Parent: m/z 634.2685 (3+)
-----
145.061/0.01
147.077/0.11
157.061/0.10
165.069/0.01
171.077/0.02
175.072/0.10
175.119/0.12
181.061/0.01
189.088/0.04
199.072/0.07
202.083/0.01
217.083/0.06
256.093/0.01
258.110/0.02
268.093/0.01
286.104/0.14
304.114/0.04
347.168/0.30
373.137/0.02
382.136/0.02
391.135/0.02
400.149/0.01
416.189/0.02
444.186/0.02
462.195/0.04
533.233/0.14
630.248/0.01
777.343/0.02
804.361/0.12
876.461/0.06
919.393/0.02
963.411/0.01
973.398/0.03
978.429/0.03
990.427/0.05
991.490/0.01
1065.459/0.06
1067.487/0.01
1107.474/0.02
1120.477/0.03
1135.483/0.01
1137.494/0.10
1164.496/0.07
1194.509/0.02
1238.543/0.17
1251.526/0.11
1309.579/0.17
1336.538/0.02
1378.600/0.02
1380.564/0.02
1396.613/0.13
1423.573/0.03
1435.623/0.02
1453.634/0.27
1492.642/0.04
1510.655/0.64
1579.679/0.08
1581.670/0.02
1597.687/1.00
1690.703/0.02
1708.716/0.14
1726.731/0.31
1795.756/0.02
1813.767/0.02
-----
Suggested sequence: SSESGGSATFADRDAN(deam)GDR
Confidence: very high
Molecular formula: C73H113N25O35; Precursor error: +0.3 ppm; Source protein: Maltoporin (lamB, A0AAW6S836); Position in protein: 171-189; Residues the ladder does not order: R13-D14, G17-D18
Peaks accounted for: 175.119 -> y1, 347.168 -> y3, 462.195 -> y4, 533.233 -> y5, 804.361 -> y7, 919.393 -> y8, 990.427 -> y9, 1137.494 -> y10, 1238.543 -> y11, 1309.579 -> y12, 1396.613 -> y13, 1453.634 -> y14, 1510.655 -> y15, 1597.687 -> y16, 1813.767 -> y18, 175.072 -> b2, 304.114 -> b3, 444.186 -> y4-H2O, 630.248 -> y6-H2O, 973.398 -> y9-NH3, 1120.477 -> y10-NH3, 1378.600 -> y13-H2O, 1435.623 -> y14-H2O, 1492.642 -> y15-H2O, 1579.679 -> y16-H2O, 1795.756 -> y18-H2O, 157.061 -> b2-H2O, 286.104 -> b3-H2O, 373.137 -> b4-H2O, 147.077 -> a2, 145.061 -> internal-SG, 189.088 -> internal-SE-CO, 199.072 -> internal-SE-H2O, 202.083 -> internal-SGG, 217.083 -> internal-SE

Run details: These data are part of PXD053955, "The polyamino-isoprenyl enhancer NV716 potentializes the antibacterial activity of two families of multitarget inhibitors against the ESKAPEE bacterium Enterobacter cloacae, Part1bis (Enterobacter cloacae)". The sample analysed here came from Enterobacter cloacae. The sample: strain: ATCC 23355; material: cell lysate; extract: streptavidin enrichment of click-labelled proteins. Proteolysis: trypsin. Tandem mass spectra were obtained on Q Exactive Plus. These are deconvoluted peaks, so an ion of higher charge, the precursor included, can appear at its 1+ m/z.